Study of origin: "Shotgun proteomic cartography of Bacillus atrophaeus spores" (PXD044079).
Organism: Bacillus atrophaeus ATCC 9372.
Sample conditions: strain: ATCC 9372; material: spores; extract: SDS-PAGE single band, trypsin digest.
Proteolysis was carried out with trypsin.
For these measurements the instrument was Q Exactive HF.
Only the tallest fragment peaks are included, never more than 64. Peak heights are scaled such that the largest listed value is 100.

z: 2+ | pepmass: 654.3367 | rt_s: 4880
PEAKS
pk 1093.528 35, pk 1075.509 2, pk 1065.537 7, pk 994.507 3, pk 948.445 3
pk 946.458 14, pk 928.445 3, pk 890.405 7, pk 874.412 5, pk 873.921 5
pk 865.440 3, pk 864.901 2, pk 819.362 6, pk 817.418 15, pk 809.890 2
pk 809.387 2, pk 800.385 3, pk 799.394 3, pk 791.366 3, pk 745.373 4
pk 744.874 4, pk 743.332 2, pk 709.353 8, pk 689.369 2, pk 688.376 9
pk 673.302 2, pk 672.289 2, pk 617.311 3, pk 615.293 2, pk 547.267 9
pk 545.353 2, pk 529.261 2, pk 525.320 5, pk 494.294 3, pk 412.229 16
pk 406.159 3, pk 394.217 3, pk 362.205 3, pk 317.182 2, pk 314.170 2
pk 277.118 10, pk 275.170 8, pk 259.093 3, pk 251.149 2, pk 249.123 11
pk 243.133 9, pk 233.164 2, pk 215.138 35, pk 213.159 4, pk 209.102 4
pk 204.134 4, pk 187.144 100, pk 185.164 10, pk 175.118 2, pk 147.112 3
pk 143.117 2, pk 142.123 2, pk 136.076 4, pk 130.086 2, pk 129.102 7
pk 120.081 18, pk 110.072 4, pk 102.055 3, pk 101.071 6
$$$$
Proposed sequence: TIFEEYLHAGK
Est. probability: 0.99
Other candidates: none
Mods: none
Precursor mass error: +2.4 ppm
Bonds covered: 8 of 10
Protein's organism: Bacillus atrophaeus
Precursor neutral mass: 1306.659 Da
Matched peaks: 102.055 = Imm-E | 110.072 = Imm-H | 120.081 = Imm-F | 129.102 = y1-H2O | 130.086 = y1-NH3 | 136.076 = Imm-Y | 147.112 = y1 | 187.144 = a2 | 204.134 = y2 | 209.102 = internal HA | 215.138 = b2 | 249.123 = internal FE-CO | 251.149 = internal LH | 259.093 = internal EE | 275.170 = y3 | 277.118 = internal FE | 362.205 = b3 | 394.217 = y4-H2O | 406.159 = internal FEE | 412.229 = y4 | 547.267 = y9²⁺ | 688.376 = y6 | 800.385 = y7-NH3 | 817.418 = y7 | 928.445 = y8-H2O | 946.458 = y8 | 1075.509 = y9-H2O | 1093.528 = y9
Another precursor seems to contribute: LEAEEEIAYIK (2+, m/z 654.34): 243.133 = b2 | 314.170 = b3 | 494.294 = y4 | 994.507 = y8 | 1065.537 = y9